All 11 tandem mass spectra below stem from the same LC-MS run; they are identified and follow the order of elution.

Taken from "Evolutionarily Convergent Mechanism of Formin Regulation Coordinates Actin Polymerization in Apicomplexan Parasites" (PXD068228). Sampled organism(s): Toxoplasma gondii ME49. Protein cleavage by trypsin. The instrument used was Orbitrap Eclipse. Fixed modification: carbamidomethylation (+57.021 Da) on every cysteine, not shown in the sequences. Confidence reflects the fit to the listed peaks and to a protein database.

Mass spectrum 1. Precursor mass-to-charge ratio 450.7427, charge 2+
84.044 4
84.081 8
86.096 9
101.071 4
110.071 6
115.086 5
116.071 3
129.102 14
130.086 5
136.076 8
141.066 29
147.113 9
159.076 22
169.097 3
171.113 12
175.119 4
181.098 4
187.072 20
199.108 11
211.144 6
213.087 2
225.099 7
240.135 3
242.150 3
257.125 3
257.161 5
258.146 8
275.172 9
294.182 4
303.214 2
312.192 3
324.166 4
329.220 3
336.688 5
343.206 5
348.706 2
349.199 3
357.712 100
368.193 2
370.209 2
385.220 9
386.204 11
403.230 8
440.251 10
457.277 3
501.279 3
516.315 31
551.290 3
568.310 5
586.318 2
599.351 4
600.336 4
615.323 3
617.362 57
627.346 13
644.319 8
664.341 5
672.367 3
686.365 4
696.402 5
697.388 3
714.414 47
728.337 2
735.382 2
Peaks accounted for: 84.044 -> Imm-Q-NH3 | 84.081 -> Imm-K-NH3 | 86.096 -> Imm-L/I | 101.071 -> Imm-Q | 129.102 -> y1-H2O | 130.086 -> y1-NH3 | 147.113 -> y1 | 159.076 -> a2 | 171.113 -> int. PT-CO | 181.098 -> int. PT-H2O | 187.072 -> b2 | 199.108 -> int. PT | 213.087 -> int. DP | 242.150 -> int. LQ | 257.125 -> int. QQ | 257.161 -> y2-H2O | 258.146 -> y2-NH3 | 275.172 -> y2 | 294.182 -> int. PTL-H2O | 312.192 -> int. PTL | 348.706 -> y6-H2O++ | 349.199 -> y6-NH3++ | 357.712 -> y6++ | 370.209 -> int. LQQ | 385.220 -> y3-H2O | 386.204 -> y3-NH3 | 403.230 -> y3 | 440.251 -> int. PTLQ | 516.315 -> y4 | 568.310 -> int. PTLQQ | 599.351 -> y5-H2O | 600.336 -> y5-NH3 | 617.362 -> y5 | 696.402 -> y6-H2O | 697.388 -> y6-NH3 | 714.414 -> y6
Ranked matches:
* ADPTLQQK	confident
PTMs: none; Matched intensity: 76%; Backbone bonds with an ion: 6 of 7; From protein: 60S ribosomal protein L18a (RPL18A, A0A125YSP5)

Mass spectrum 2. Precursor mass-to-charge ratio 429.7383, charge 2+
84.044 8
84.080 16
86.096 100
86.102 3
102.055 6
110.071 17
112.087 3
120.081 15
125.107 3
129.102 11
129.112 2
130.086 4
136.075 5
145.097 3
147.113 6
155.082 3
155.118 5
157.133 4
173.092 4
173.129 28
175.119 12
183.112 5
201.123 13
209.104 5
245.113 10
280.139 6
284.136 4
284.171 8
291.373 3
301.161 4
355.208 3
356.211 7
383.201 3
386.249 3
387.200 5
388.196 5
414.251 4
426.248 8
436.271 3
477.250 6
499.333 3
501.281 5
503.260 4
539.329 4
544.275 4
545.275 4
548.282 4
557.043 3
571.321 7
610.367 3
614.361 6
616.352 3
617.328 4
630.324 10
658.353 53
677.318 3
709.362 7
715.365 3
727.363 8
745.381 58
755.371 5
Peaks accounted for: 84.044 -> Imm-E-H2O | 86.096 -> Imm-L/I | 102.055 -> Imm-E | 112.087 -> Imm-R-NH3 | 129.112 -> Imm-R | 173.129 -> a2 | 183.112 -> b2-H2O | 201.123 -> b2 | 245.113 -> y2 | 301.161 -> int. SGR | 356.211 -> b7++ | 388.196 -> int. SSGR | 501.281 -> b5 | 571.321 -> y5 | 614.361 -> b6 | 658.353 -> y6 | 745.381 -> y7
Ranked matches:
* LSSGRLPE	confident
PTMs: none; Matched intensity: 57%; Backbone bonds with an ion: 6 of 7; From protein: Bacterial surface antigen (D15) domain-containing protein (TGME49_205570, A0A125YGM2)

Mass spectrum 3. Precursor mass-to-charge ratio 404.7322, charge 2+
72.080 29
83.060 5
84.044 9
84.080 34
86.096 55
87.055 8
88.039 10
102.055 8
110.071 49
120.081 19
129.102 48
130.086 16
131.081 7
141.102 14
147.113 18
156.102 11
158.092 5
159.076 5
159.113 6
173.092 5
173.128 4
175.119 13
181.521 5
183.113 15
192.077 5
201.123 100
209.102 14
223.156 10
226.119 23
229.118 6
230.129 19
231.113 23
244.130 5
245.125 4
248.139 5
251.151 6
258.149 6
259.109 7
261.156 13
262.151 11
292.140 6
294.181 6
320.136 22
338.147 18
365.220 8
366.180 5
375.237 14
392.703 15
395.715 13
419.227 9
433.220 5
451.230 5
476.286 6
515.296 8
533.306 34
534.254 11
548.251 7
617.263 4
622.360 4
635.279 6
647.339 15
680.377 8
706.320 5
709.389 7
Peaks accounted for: 72.080 -> Imm-V | 84.080 -> Imm-K-NH3 | 120.081 -> Imm-F | 129.102 -> y1-H2O | 130.086 -> y1-NH3 | 147.113 -> y1 | 159.113 -> a2 | 294.181 -> y2 | 365.220 -> y3 | 622.360 -> y6 | 709.389 -> y7
Ranked matches:
* VSSAVAFK	fairly confident
PTMs: none; Matched intensity: 22%; Backbone bonds with an ion: 5 of 7; From protein: Uncharacterized protein (TGME49_286230, S8GGR3)

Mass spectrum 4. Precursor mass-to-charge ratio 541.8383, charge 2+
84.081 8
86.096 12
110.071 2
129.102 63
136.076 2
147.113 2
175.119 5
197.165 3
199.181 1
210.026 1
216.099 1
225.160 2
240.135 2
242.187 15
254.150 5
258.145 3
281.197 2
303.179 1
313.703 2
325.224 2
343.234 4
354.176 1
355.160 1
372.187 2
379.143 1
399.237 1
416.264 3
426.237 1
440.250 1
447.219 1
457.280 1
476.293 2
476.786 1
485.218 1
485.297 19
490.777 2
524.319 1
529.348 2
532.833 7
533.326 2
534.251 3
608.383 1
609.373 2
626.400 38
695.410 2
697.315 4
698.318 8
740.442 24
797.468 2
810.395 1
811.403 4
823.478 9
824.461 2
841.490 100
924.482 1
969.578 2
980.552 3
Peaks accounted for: 84.081 -> Imm-K-NH3 | 86.096 -> Imm-L/I | 175.119 -> y1 | 216.099 -> int. TN | 225.160 -> b2-NH3 | 242.187 -> b2 | 303.179 -> y2 | 313.703 -> y5++ | 325.224 -> b3-H2O | 343.234 -> b3 | 399.237 -> y3-NH3 | 416.264 -> y3 | 426.237 -> int. TNPL | 440.250 -> b4-NH3 | 457.280 -> b4 | 476.293 -> y8-H2O++ | 476.786 -> y8-NH3++ | 485.297 -> y8++ | 529.348 -> y4 | 532.833 -> parent-H2O++ | 533.326 -> parent-NH3++ | 609.373 -> y5-NH3 | 626.400 -> y5 | 740.442 -> y6 | 823.478 -> y7-H2O | 824.461 -> y7-NH3 | 841.490 -> y7 | 969.578 -> y8
Ranked matches:
* LKTNPLLQR	confident
PTMs: none; Matched intensity: 68%; Backbone bonds with an ion: 8 of 8; From protein: 40S ribosomal protein S24 (RPS24, A0A125YKH0)

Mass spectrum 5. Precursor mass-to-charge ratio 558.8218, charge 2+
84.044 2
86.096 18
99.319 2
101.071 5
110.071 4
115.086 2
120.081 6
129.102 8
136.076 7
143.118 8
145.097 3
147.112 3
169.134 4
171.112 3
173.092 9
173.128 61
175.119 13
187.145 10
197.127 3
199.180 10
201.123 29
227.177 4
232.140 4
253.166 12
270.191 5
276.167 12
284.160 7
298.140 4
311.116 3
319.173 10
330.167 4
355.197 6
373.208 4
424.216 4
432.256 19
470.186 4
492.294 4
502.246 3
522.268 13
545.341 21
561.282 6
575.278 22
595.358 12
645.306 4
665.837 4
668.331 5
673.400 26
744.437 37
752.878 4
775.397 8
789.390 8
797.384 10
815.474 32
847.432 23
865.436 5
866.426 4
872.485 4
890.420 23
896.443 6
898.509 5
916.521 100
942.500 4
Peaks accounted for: 84.044 -> Imm-Q-NH3 | 86.096 -> Imm-L/I | 101.071 -> Imm-Q | 145.097 -> int. TA-CO | 173.092 -> int. TA | 173.128 -> a2 | 175.119 -> y1 | 199.180 -> int. II-CO | 201.123 -> b2 | 227.177 -> int. II | 232.140 -> y2 | 284.160 -> b3-H2O | 319.173 -> y3 | 355.197 -> b4-H2O | 373.208 -> b4 | 432.256 -> y4 | 545.341 -> y5 | 673.400 -> y6 | 744.437 -> y7 | 815.474 -> y8 | 898.509 -> y9-H2O | 916.521 -> y9
Ranked matches:
* TVTAAQIISGR	confident
PTMs: none; Matched intensity: 60%; Backbone bonds with an ion: 9 of 10; From protein: WD domain, G-beta repeat-containing protein (TGME49_239590, A0A125YMP2)
Further peaks fit a co-eluting peptide: LRPLDFAER, charge 2, m/z 558.81; its peaks: 270.191 -> b2 | 522.268 -> y4 | 595.358 -> b5 | 847.432 -> y7 | 942.500 -> b8

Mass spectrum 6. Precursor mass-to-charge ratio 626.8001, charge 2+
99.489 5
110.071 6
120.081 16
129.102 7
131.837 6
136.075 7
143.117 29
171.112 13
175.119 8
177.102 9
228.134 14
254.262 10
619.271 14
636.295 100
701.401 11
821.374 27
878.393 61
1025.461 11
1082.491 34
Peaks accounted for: 120.081 -> Imm-F | 143.117 -> a2 | 171.112 -> b2 | 175.119 -> y1 | 228.134 -> b3 | 619.271 -> y5-NH3 | 636.295 -> y5 | 821.374 -> y7 | 878.393 -> y8 | 1025.461 -> y9 | 1082.491 -> y10
Ranked matches:
* GIGFGGQPGCFR	confident
PTMs: only the fixed ones; Matched intensity: 84%; Backbone bonds with an ion: 6 of 11; From protein: Oxidation resistance protein 1 (TGME49_209450, S8F8W3)

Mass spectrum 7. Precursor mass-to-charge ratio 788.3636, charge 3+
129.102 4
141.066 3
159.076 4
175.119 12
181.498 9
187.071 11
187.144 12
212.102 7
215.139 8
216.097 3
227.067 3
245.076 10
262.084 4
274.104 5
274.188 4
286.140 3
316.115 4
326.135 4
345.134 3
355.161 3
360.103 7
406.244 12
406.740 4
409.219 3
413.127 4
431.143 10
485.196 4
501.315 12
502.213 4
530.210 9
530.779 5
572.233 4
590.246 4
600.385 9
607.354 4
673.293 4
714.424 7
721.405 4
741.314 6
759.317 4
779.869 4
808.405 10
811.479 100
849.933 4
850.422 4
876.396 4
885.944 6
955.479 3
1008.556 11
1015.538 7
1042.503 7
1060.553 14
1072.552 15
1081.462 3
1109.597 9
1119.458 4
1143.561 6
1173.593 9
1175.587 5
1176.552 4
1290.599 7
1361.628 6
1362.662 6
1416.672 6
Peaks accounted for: 159.076 -> a2 | 175.119 -> y1 | 187.071 -> b2 | 212.102 -> int. PN | 216.097 -> int. TGG | 227.067 -> int. DE-H2O | 245.076 -> int. DE | 262.084 -> int. GGM[+15.9949] | 274.104 -> int. TGD | 274.188 -> y2 | 286.140 -> int. DVA | 316.115 -> b3 | 360.103 -> int. DED | 406.244 -> y7++ | 413.127 -> b4-H2O | 431.143 -> b4 | 501.315 -> y4 | 502.213 -> a5 | 530.210 -> b5 | 600.385 -> y5 | 714.424 -> y6 | 741.314 -> b8-H2O | 759.317 -> b8 | 811.479 -> y7 | 1008.556 -> y10-CH4SO | 1015.538 -> y9 | 1072.552 -> y10 | 1119.458 -> b12 | 1173.593 -> y11
Ranked matches:
* ADEDVAGTSTGDATGGM[+15.9949]PNVNLVR	confident
PTMs: oxidation on M17; Matched intensity: 61%; Backbone bonds with an ion: 15 of 23; From protein: Helicase associated domain (Ha2) protein (TGME49_318440, A0A125YMN8)
Further peaks fit a co-eluting peptide: TIADDPNQNVVSFR, charge 2, m/z 788.39; its peaks: 215.139 -> b2 | 409.219 -> y3 | 607.354 -> y5 | 721.405 -> y6 | 1060.553 -> y9 | 1175.587 -> y10

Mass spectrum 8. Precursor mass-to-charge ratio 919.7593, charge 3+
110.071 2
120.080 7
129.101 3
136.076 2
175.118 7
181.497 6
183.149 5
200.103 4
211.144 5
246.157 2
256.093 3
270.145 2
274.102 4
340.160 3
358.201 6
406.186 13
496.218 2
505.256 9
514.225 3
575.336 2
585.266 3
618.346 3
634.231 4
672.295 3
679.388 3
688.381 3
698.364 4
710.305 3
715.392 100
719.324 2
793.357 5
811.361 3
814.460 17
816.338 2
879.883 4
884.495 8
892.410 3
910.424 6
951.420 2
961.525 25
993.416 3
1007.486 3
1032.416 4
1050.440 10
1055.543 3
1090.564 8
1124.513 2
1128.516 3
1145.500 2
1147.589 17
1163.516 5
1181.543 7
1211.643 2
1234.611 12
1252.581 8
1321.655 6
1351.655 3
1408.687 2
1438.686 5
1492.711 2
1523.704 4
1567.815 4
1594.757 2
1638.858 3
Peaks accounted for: 120.080 -> Imm-F | 175.118 -> y1 | 183.149 -> int. PL-CO | 200.103 -> b3 | 211.144 -> int. PL | 246.157 -> y2 | 256.093 -> int. SEG-H2O | 274.102 -> int. SEG | 340.160 -> b5-H2O | 358.201 -> y6++ | 406.186 -> y3 | 505.256 -> y4 | 514.225 -> b7-H2O | 585.266 -> b8-H2O | 618.346 -> y5 | 672.295 -> b9-H2O | 698.364 -> y6-NH3 | 715.392 -> y6 | 814.460 -> y7 | 961.525 -> y8 | 993.416 -> b12 | 1032.416 -> b13-H2O | 1050.440 -> b13 | 1090.564 -> y9 | 1145.500 -> b14-H2O | 1147.589 -> y10 | 1163.516 -> b14 | 1234.611 -> y11 | 1321.655 -> y12 | 1408.687 -> y13 | 1523.704 -> y14 | 1594.757 -> y15
Ranked matches:
* AAGASSSASSSEGIADSSSGEFVPLVCAR	confident
PTMs: only the fixed ones; Matched intensity: 72%; Backbone bonds with an ion: 18 of 28; From protein: Selenide, water dikinase (TGME49_280560, A0A125YUJ3)

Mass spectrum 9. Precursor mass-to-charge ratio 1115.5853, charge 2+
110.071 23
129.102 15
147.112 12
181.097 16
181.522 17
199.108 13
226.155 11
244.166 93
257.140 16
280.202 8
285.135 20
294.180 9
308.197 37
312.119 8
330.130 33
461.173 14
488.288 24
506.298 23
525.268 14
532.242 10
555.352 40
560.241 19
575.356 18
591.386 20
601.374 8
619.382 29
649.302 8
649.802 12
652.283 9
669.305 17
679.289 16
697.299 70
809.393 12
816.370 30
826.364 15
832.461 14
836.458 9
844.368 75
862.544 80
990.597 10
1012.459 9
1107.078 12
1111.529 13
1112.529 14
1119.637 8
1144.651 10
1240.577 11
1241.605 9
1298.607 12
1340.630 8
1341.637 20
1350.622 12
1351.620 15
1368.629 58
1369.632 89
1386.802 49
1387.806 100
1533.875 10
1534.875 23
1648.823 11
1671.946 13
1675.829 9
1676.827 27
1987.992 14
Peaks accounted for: 110.071 -> Imm-H | 129.102 -> y1-H2O | 147.112 -> y1 | 181.097 -> int. PT-H2O | 199.108 -> int. PT | 226.155 -> y2-H2O | 244.166 -> y2 | 257.140 -> int. HF-CO | 285.135 -> int. HF | 308.197 -> int. PPL | 312.119 -> b3-H2O | 330.130 -> b3 | 461.173 -> b4 | 506.298 -> int. PPLPT | 525.268 -> int. PAVEGA | 532.242 -> a5 | 555.352 -> y5 | 560.241 -> b5 | 619.382 -> int. PPLPTI | 649.302 -> b12++ | 649.802 -> b12++ 13C | 669.305 -> a6 | 679.289 -> b6-H2O | 697.299 -> b6 | 816.370 -> a7 | 826.364 -> b7-H2O | 844.368 -> b7 | 862.544 -> y8 | 990.597 -> y10 | 1012.459 -> b9 | 1107.078 -> parent-NH3++ | 1111.529 -> b10 | 1112.529 -> b10 13C | 1119.637 -> y11 | 1240.577 -> b11 | 1340.630 -> a13 | 1350.622 -> b13-H2O | 1351.620 -> b13-H2O 13C | 1368.629 -> b13 | 1369.632 -> b13 13C | 1386.802 -> y14 | 1533.875 -> y15 | 1675.829 -> b16
Ranked matches:
* EAEMVHFPAVEGAPPLPTIPK	confident
PTMs: none; Matched intensity: 74%; Backbone bonds with an ion: 13 of 20; From protein: Alveolin domain containing intermediate filament IMC1 (ALV1, A0A125YFV7)

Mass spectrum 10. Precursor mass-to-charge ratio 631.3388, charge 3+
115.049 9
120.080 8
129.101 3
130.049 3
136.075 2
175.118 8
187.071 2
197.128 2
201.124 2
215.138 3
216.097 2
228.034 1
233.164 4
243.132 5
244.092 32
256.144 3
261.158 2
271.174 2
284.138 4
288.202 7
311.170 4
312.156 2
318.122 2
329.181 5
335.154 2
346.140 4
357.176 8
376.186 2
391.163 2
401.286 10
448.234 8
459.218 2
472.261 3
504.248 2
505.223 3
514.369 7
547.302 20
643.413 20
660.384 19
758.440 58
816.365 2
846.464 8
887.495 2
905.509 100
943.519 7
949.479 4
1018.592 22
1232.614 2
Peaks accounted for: 120.080 -> Imm-F | 175.118 -> y1 | 318.122 -> y2-NH3 | 448.234 -> y3 | 472.261 -> y7++ | 547.302 -> y4 | 660.384 -> y5 | 846.464 -> y6 | 943.519 -> y7 | 949.479 -> b9 | 1232.614 -> b11
Ranked matches:
* LKEVMFGGSPWIVLCR	fairly confident
PTMs: only the fixed ones; Matched intensity: 20%; Backbone bonds with an ion: 6 of 15; From protein: Transmembrane protein (TGME49_226580, S8G616)

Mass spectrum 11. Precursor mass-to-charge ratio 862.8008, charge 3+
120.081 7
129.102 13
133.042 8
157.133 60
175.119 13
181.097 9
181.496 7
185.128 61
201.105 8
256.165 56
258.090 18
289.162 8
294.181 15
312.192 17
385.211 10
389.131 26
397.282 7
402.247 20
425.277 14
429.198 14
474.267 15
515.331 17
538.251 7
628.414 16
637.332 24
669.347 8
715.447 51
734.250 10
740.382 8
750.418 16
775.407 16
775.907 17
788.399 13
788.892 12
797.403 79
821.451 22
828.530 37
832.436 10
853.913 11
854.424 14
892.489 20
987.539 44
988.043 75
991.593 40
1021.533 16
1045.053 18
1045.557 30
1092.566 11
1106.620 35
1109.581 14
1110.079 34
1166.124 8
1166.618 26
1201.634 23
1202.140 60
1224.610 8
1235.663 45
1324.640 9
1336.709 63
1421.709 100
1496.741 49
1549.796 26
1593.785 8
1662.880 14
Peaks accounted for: 157.133 -> a2 | 175.119 -> y1 | 185.128 -> b2 | 256.165 -> b3 | 294.181 -> int. PTI-H2O | 312.192 -> int. PTI | 425.277 -> int. PTII | 429.198 -> int. ALED | 474.267 -> y4 | 637.332 -> y5 | 750.418 -> y6 | 775.407 -> y14++ | 775.907 -> y14++ 13C | 821.451 -> y7 | 892.489 -> y8 | 987.539 -> y18++ | 988.043 -> y18++ 13C | 1021.533 -> y9 | 1045.053 -> y19++ | 1045.557 -> y19++ 13C | 1092.566 -> y10 | 1109.581 -> y20++ | 1110.079 -> y20++ 13C | 1166.124 -> y21++ | 1201.634 -> y22++ | 1202.140 -> y22++ 13C | 1421.709 -> y13 | 1549.796 -> y14 | 1662.880 -> y15
Ranked matches:
* AIALEDPTIIKPTMAEAALYGLER	confident
PTMs: none; Matched intensity: 54%; Backbone bonds with an ion: 16 of 23; From protein: Uncharacterized protein (TGME49_291880, S8EXB5)